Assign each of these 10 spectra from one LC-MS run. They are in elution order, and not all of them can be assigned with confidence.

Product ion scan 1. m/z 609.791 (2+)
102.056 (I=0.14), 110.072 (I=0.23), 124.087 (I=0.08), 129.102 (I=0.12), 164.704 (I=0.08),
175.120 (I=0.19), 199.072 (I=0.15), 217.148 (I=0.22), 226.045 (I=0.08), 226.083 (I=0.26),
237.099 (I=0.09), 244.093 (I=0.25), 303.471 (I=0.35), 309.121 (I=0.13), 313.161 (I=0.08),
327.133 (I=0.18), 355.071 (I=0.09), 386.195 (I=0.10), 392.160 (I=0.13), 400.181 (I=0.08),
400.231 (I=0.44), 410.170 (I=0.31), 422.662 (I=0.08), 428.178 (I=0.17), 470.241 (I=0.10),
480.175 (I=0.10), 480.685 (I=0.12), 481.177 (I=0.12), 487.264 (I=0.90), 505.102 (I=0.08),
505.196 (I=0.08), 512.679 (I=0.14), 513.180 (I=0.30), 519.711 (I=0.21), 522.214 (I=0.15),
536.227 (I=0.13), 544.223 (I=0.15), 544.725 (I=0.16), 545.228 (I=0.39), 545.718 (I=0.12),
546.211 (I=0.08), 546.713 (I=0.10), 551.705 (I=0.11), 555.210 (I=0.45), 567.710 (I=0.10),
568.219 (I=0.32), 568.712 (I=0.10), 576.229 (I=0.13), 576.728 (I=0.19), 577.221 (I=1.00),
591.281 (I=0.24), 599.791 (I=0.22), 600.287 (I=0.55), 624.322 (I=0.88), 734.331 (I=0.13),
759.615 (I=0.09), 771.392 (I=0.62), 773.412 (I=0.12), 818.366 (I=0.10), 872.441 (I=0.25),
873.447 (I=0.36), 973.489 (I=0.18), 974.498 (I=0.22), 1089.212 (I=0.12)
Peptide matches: {"ENTTFHSPQR picked at isotope +2": "99%"}
PTMs: none
Explained intensity: 46%
Neutral mass: 1217.567 Da (M+2 peak)
What each peak is: y(4) 487.264; y(5) 624.322; y(6) 771.392; precursor-H2O(2+) iso1 600.287; y(3) 400.231; y(7) iso1 873.447; b(2)-H2O 226.083; b(2) 244.093; y(7) 872.441; immonium H 110.072; y(8) iso1 974.498; precursor-H2O(2+) 599.791; y(1) 175.120; y(8) 973.489; b(3)-H2O 327.133; b(4)-H2O 428.178; a(1) 102.056; b(5)-NH3 576.229; y(4)-NH3 470.241; y(6)(2+) 386.195

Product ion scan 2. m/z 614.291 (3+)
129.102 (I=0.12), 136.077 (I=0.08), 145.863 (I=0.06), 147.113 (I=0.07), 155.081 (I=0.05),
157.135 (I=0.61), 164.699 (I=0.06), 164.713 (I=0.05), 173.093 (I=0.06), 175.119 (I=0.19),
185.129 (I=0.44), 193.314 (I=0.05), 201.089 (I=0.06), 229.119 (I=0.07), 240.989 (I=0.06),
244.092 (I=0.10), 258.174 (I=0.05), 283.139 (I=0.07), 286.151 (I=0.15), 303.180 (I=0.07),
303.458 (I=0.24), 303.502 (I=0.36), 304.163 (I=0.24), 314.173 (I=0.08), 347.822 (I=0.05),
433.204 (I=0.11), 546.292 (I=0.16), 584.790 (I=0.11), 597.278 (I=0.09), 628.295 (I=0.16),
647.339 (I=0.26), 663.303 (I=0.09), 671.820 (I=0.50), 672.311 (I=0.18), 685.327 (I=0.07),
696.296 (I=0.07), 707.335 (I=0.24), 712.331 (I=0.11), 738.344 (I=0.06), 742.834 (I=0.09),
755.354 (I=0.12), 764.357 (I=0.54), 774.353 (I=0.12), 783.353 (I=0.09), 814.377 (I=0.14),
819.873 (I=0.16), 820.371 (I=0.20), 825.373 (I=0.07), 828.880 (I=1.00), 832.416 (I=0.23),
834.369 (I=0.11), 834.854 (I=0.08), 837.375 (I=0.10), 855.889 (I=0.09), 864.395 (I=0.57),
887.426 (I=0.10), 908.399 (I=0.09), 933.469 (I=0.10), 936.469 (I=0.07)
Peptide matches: not identified
Neutral mass: 1839.851 Da

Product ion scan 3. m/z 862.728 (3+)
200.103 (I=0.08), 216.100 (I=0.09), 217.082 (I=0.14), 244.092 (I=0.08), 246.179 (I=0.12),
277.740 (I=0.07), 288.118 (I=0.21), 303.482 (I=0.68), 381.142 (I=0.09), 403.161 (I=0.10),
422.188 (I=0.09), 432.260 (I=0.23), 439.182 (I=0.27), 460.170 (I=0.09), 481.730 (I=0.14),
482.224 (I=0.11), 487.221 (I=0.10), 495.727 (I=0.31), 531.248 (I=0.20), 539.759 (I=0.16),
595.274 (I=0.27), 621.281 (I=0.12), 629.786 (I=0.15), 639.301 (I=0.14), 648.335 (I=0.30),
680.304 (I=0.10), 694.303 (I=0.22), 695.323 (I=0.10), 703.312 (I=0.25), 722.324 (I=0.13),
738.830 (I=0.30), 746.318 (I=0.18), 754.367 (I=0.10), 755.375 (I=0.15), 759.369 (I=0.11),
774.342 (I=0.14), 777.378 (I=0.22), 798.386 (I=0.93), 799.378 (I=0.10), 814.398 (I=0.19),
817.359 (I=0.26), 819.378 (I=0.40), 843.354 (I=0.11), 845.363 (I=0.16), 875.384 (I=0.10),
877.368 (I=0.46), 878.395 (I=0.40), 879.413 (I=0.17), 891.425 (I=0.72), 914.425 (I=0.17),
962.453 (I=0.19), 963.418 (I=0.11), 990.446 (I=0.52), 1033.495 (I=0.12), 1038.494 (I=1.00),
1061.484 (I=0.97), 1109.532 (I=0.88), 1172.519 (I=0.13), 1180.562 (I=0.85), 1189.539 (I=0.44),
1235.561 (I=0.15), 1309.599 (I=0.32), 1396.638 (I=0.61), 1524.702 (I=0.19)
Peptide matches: {"FPHHDNELAQSEAAFNESEWVK picked at isotope +1": "99%"}
PTMs: none
Explained intensity: 73%
Neutral mass: 2585.162 Da (M+1 peak)
What each peak is: y(8) 1038.494; b(9) 1061.484; y(14)(2+) 798.386; y(9) 1109.532; y(10) 1180.562; y(7) 891.425; y(12) 1396.638; b(8) 990.446; b(7) 877.368; b(10) 1189.539; y(11) 1309.599; b(8)(2+) 495.727; y(5) 648.335; b(13)(2+) 738.830; b(7)(2+) 439.182; b(10)(2+) 595.274; b(12)(2+) 703.312; y(3) 432.260; y(6) 777.378; b(12)-H2O(2+) 694.303; internal-SEA 288.118; b(9)(2+) 531.248; y(13) 1524.702; a(8) 962.453; b(11)-H2O(2+) 629.786; b(14)(2+) 774.342; internal-SE 217.082; b(10)-NH3 1172.519; y(2) 246.179; a(9) 1033.495; y(6)-H2O 759.369; b(8)-NH3(2+) 487.221; internal-SEW 403.161; internal-QS 216.100; internal-NESE 460.170; internal-AQ 200.103; internal-NE 244.092

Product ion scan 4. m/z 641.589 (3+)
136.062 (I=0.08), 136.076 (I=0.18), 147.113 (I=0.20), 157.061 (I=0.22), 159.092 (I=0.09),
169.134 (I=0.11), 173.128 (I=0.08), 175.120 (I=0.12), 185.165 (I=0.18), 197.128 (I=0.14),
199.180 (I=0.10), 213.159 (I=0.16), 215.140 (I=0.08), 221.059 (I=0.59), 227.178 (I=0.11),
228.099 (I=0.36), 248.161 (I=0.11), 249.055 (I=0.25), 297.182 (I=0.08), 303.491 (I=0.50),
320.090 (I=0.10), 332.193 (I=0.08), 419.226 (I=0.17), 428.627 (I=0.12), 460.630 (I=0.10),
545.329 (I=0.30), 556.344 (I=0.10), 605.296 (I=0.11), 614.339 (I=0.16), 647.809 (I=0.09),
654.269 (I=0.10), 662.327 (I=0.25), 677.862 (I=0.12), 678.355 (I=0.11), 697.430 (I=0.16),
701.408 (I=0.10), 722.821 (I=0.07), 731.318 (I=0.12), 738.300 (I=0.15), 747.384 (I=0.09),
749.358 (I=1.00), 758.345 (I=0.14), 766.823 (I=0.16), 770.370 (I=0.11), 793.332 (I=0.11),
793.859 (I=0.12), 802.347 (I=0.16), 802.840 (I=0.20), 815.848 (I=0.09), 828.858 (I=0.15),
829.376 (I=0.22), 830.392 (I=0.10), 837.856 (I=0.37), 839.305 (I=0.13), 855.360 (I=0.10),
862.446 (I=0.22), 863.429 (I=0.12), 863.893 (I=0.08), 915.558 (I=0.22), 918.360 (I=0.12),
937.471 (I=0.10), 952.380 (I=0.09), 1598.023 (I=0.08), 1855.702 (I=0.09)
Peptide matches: {"SC[+58.0055]AAAGTEC[+58.0055]LISGWGNTK + a calcium ion in place of two protons (+37.947 Da) (site open)": "40%"}
Neutral mass: 1921.745 Da
What each peak is: y(7) 749.358; a(2) 221.059; y(16)(2+) 837.856; y(6) 662.327; b(2) 249.055; y(8) 862.446; y(1) 147.113; y(4) 419.226; y(15)(2+) 802.347; y(14)(2+) 766.823; y(16)-H2O(2+) 828.858; y(17)(2+) 918.360; y(5) 605.296; y(15)-H2O(2+) 793.332; y(2) 248.161; internal-LI 227.178; internal-LI-CO 199.180; b(3) 320.090; immonium W 159.092

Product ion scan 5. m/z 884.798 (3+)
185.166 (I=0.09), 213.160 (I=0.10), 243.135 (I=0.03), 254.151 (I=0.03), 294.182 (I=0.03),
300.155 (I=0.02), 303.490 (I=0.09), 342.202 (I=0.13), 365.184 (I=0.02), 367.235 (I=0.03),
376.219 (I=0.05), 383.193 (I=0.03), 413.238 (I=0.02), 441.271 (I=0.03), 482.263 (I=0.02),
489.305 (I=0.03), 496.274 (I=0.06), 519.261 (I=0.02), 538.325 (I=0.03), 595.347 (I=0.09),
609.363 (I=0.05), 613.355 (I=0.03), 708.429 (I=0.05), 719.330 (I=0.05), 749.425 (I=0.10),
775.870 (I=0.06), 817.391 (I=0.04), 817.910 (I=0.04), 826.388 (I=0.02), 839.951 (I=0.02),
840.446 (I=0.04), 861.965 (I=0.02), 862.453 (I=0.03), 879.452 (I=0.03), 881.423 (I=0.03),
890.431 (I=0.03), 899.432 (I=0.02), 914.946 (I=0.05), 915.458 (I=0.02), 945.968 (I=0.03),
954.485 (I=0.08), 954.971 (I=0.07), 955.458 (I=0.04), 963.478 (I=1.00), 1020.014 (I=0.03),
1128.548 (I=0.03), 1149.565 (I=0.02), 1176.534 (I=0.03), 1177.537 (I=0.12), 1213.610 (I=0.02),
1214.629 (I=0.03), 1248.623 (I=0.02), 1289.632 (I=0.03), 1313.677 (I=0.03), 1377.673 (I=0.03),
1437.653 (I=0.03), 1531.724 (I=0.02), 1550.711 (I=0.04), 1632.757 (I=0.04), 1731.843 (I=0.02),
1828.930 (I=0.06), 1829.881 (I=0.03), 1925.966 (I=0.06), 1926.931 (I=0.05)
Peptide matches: {"VLEVATIPPVTNQIEC[+58.0055]HPYLTQK picked at isotope +1": "90%"}
Neutral mass: 2651.372 Da (M+1 peak)
What each peak is: y(16)(2+) 963.478; b(3) 342.202; y(9) iso1 1177.537; y(6) 749.425; b(2) 213.160; b(6)-H2O 595.347; a(2) 185.166; y(16)-H2O(2+) 954.485; y(16)-NH3(2+) 954.971; y(16) 1925.966; y(15)(2+) 914.946; y(3) 376.219; b(7)-H2O 708.429; y(13) 1632.757; b(6) 613.355; internal-LE 243.135; y(9) 1176.534; b(4) 441.271; internal-PPV 294.182; y(17)(2+) 1020.014; y(4) 489.305; y(10) 1289.632; y(12) 1531.724; internal-LEVA 413.238; internal-EVA 300.155; y(14) 1731.843

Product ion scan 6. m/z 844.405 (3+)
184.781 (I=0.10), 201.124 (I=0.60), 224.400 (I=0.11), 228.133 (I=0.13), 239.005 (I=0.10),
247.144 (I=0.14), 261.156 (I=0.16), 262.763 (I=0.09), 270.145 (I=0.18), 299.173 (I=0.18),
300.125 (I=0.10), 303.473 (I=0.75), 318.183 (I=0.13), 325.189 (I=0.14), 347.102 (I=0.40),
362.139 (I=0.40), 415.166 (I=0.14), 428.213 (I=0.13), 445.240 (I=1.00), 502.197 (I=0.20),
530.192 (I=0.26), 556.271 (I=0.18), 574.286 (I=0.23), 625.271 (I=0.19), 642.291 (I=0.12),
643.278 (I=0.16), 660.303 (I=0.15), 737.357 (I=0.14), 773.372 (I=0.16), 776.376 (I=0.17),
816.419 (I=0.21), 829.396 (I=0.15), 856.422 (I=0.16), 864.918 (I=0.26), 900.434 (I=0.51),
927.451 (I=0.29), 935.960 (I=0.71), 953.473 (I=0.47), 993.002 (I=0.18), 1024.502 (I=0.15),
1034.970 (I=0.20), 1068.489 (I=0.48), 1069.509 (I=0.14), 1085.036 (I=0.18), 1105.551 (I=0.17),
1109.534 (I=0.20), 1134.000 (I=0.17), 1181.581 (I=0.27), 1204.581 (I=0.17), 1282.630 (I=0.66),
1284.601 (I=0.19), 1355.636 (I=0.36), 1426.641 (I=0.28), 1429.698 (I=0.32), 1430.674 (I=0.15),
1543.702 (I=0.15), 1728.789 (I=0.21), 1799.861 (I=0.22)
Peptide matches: {"SLC[+58.0055]ANLAAANNFTIDHLEEPSNK picked at isotope +1": "90%"}
Neutral mass: 2530.193 Da (M+1 peak)
What each peak is: y(4) 445.240; y(17)(2+) 935.960; y(11) 1282.630; b(2) 201.124; y(16)(2+) 900.434; y(9) 1068.489; y(8) 953.473; b(3) 362.139; internal-C[+58.0055]AN 347.102; y(12) 1429.698; y(10) 1181.581; y(15)(2+) 864.918; b(5)-NH3 530.192; y(5) 574.286; y(16) 1799.861; y(7) 816.419; b(19)-NH3(2+) 1034.970; internal-ANL 299.173; y(5)-H2O 556.271; y(20)(2+) 1085.036; y(2) 261.156; b(6)-NH3 643.278; b(6) 660.303; y(14)(2+) 829.396; b(4)-H2O 415.166; y(4)-NH3 428.213; internal-NL 228.133; b(6)-H2O 642.291

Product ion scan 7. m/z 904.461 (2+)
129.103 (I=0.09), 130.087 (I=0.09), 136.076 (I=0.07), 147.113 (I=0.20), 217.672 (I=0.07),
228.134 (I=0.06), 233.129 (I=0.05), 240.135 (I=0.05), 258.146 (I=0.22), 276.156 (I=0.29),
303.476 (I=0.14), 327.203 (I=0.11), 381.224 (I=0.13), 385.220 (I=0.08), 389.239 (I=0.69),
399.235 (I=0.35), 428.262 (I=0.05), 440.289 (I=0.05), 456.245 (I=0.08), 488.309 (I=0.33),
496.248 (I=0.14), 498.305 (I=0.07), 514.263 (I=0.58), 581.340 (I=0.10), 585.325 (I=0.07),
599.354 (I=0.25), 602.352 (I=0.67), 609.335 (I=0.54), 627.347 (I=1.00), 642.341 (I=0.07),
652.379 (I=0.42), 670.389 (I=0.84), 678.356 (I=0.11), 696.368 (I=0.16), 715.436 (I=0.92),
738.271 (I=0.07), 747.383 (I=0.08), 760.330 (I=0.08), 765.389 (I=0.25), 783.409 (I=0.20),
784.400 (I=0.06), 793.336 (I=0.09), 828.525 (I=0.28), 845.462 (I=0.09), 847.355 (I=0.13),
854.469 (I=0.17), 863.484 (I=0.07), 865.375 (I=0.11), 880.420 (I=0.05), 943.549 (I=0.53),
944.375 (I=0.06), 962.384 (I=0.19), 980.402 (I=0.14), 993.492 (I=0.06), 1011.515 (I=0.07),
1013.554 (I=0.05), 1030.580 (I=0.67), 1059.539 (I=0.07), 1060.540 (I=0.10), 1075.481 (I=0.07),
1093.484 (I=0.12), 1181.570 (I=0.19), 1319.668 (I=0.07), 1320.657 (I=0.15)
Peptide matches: {"ELRDIC[+47.9847]SDILNVLEK": "40%"}
Neutral mass: 1806.907 Da
What each peak is: b(5) 627.347; y(6) 715.436; y(3) 389.239; y(5) 602.352; y(9) 1030.580; b(4) 514.263; b(5)-H2O 609.335; y(8) 943.549; b(3) 399.235; y(4) 488.309; y(2) 276.156; y(7) 828.525; a(5) 599.354; y(2)-H2O 258.146; y(1) 147.113; y(10) 1181.570; b(8)-H2O 962.384; b(8) 980.402; b(4)-H2O 496.248; b(3)-H2O 381.224; b(9) 1093.484; internal-LNV 327.203; b(7) 865.375; y(1)-NH3 130.087; y(1)-H2O 129.103; internal-LRD 385.220; b(6)-H2O 760.330; internal-DILN 456.245; y(5)-NH3 585.325; internal-LRDI 498.305; b(9)-H2O 1075.481; internal-LN 228.134; y(9)-NH3 1013.554; internal-ILNV 440.289

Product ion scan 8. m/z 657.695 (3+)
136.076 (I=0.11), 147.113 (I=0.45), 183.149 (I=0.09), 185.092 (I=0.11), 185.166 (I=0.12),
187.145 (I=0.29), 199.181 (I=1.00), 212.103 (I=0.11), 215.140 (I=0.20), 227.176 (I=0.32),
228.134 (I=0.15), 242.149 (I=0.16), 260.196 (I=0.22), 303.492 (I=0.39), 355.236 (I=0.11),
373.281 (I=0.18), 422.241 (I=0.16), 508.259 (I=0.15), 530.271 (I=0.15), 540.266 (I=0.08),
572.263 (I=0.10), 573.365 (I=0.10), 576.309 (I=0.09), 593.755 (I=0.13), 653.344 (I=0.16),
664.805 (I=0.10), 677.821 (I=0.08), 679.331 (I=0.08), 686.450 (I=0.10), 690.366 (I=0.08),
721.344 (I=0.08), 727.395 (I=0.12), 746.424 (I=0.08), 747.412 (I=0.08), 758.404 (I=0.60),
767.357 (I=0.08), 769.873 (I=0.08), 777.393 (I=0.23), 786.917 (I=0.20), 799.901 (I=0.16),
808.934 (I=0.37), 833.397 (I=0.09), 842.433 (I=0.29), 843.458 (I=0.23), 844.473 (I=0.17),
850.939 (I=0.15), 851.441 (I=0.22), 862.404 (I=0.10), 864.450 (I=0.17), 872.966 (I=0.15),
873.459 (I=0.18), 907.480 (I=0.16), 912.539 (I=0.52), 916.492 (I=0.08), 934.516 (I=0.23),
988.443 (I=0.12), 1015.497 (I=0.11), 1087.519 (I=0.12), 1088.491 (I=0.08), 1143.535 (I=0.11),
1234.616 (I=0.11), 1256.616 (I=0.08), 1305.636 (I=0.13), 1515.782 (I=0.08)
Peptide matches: {"LLQTPLAQGDPELAELIK with a sodium ion in place of a proton (+21.982 Da); the site is not settled": "90%"}
Neutral mass: 1970.063 Da
What each peak is: a(2) 199.181; y(14)(2+) 758.404; y(8) 912.539; y(1) 147.113; y(15)(2+) 808.934; b(2) 227.176; y(3)(2+) 187.145; y(2) 260.196; y(3) 373.281; y(16)-NH3(2+) 864.450; y(12)(2+) 653.344; internal-LQ 242.149; y(16)(2+) 872.966; y(11) 1234.616; b(3) 355.236; y(6) 686.450; y(5) 573.365; y(14) 1515.782; internal-PELAE 540.266

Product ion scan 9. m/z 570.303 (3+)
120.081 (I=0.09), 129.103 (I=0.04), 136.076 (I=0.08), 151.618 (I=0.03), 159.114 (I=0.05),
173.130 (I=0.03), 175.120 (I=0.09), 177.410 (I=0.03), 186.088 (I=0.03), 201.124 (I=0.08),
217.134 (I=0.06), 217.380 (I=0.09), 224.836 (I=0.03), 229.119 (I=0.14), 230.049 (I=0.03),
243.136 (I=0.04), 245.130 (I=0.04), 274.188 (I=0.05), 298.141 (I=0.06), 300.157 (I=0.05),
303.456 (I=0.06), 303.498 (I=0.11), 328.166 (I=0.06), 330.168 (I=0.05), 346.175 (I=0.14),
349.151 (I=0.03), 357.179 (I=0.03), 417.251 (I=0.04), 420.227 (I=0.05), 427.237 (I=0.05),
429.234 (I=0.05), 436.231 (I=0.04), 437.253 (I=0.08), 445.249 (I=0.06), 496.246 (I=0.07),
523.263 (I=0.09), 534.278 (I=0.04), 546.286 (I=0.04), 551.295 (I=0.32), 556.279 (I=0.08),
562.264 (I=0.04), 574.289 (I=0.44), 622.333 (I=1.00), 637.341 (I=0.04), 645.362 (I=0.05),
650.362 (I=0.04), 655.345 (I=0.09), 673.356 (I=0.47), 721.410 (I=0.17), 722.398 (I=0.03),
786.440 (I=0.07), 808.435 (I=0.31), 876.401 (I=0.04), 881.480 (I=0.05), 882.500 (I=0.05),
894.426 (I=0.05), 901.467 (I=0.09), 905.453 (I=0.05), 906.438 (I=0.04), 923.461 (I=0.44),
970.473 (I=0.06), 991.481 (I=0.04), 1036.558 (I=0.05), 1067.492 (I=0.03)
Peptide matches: {"PFTVEVIDSVANYVR": "99%"}
PTMs: none
Explained intensity: 78%
Neutral mass: 1707.887 Da
What each peak is: y(5) 622.333; b(6) 673.356; b(5) 574.289; y(8) 923.461; y(4) 551.295; y(7) 808.435; y(6) 721.410; b(3) 346.175; internal-VE 229.119; immonium F 120.081; y(1) 175.120; b(8) 901.467; b(6)-H2O 655.345; b(5)-H2O 556.279; y(3) 437.253; immonium Y 136.076; internal-TV 201.124; b(7) 786.440; a(2) 217.134; b(3)-H2O 328.166; b(4) 445.249; y(2) 274.188; y(8)-H2O 905.453; y(9) 1036.558; a(6) 645.362; internal-TVEV 429.234; y(3)-NH3 420.227; b(4)-H2O 427.237; internal-TVE 330.168; b(2) 245.130; y(8)-NH3 906.438; a(4) 417.251; internal-TV-CO 173.130; internal-ANY 349.151; internal-AN 186.088

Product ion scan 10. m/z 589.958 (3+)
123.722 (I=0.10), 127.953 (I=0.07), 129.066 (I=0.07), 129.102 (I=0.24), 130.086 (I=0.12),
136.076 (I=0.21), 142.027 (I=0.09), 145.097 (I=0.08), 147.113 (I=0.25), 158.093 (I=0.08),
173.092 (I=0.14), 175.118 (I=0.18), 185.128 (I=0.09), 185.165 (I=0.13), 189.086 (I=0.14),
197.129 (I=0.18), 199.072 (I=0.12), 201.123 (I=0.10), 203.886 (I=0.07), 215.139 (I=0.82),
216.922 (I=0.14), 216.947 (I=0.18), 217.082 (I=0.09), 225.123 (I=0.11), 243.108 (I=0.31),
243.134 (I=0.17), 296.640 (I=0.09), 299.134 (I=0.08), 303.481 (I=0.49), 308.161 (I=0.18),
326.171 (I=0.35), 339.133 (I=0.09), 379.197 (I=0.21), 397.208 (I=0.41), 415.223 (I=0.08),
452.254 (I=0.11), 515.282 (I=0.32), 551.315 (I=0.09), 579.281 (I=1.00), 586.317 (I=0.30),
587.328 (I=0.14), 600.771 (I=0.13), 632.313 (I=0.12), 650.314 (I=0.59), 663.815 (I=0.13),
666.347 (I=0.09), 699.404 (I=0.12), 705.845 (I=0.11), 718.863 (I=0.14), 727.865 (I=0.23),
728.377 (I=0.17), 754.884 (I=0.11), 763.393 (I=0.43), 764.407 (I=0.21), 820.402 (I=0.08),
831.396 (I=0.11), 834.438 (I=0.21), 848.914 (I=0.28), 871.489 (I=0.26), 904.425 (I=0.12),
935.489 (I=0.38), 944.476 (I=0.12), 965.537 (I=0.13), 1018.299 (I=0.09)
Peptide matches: {"AGNAPLDVVVQDVFGTK plus a calcium ion in place of two protons (+37.947 Da), site not determined": "90%"}
Neutral mass: 1766.852 Da
What each peak is: b(3) 243.108; y(16)(2+) 848.914; y(1) 147.113; y(1)-H2O 129.102; y(13)(2+) 727.865; y(13)-H2O(2+) 718.863; y(1)-NH3 130.086; y(4) 452.254; y(6) 666.347; y(5) 551.315; y(15)(2+) 820.402; b(2) 129.066

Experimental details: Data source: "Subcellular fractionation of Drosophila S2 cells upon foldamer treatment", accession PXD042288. Taxonomy: Drosophila melanogaster. Recorded for this sample: material: cultured cells; medium: Schneider's Drosophila medium; time: 48 h. Enzyme: trypsin. The fragmentation method was HCD, and the measurements were made on Q Exactive HF.